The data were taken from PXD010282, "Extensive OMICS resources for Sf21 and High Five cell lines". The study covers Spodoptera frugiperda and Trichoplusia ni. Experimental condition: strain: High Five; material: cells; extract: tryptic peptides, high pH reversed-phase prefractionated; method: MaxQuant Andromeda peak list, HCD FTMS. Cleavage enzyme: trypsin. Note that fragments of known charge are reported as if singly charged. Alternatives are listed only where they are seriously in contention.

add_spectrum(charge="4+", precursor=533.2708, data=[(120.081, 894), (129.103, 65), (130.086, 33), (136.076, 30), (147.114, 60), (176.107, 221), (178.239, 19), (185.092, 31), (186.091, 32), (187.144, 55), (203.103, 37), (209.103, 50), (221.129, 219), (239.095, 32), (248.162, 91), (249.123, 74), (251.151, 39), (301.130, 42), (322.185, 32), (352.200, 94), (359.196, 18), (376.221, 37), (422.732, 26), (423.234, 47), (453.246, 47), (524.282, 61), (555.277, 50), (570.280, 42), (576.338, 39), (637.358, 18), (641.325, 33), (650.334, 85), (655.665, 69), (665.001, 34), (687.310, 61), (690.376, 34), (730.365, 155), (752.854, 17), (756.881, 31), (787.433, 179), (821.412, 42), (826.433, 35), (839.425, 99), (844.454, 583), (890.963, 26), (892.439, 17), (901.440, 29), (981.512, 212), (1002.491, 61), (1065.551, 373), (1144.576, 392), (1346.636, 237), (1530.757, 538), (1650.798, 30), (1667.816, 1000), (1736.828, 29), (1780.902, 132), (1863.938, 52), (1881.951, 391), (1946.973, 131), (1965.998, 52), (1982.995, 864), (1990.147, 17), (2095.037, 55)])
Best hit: FTTLHALSDYHGPNSLQTK 0.99
Chemical formula: C95H144N26O30
Explained intensity: 80%
Cleavages seen: 16 of 18
Protein's organism: Trichoplusia ni
Peak assignments: 120.081: immonium F | 129.103: y1-H2O+ | 130.086: y1-NH3+ | 136.076: immonium Y | 147.114: y1+ | 185.092: int TT-H2O | 203.103: int TT | 209.103: int HA | 221.129: a2+ | 248.162: y2+ | 249.123: b2+ | 251.151: int LH | 301.130: int YH | 322.185: int LHA | 352.200: int TLH | 359.196: y3-NH3+ | 376.221: y3+ | 422.732: y8++ | 423.234: int TLHA | 453.246: int TTLH | 576.338: y5+ | 641.325: int PNSLQT | 690.376: y6+ | 730.365: y13++ | 756.881: y14-H2O++ | 787.433: y7+ | 844.454: y8+ | 890.963: y16++ | 981.512: y9+ | 1144.576: y10+ | 1346.636: y12+ | 1530.757: y14+ | 1650.798: y15-NH3+ | 1667.816: y15+ | 1736.828: b16-H2O+ | 1780.902: y16+ | 1863.938: y17-H2O+ | 1881.951: y17+ | 1982.995: y18+